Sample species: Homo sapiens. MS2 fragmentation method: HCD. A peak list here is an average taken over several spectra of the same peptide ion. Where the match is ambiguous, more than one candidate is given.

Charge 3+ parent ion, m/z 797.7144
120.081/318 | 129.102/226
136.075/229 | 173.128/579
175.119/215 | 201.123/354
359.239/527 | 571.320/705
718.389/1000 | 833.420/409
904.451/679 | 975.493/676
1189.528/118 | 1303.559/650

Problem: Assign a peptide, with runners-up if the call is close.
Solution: SLEAIYHEMDNIAADFPDLAR
Confidence in the match: high

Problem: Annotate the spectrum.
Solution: 120.081 immonium F | 136.075 immonium Y | 173.128 a2 | 175.119 y1 | 201.123 b2 | 359.239 y3 | 571.320 y5 | 718.389 y6 | 833.420 y7 | 904.451 y8 | 975.493 y9 | 1189.528 b10 | 1303.559 b11

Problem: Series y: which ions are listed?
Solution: y1, y3, y5, y6, y7, y8 and y9.

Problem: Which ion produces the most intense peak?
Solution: The ion y6 gives the peak at m/z 718.389; it corresponds to the last 6 residues (FPDLAR), charge 1+.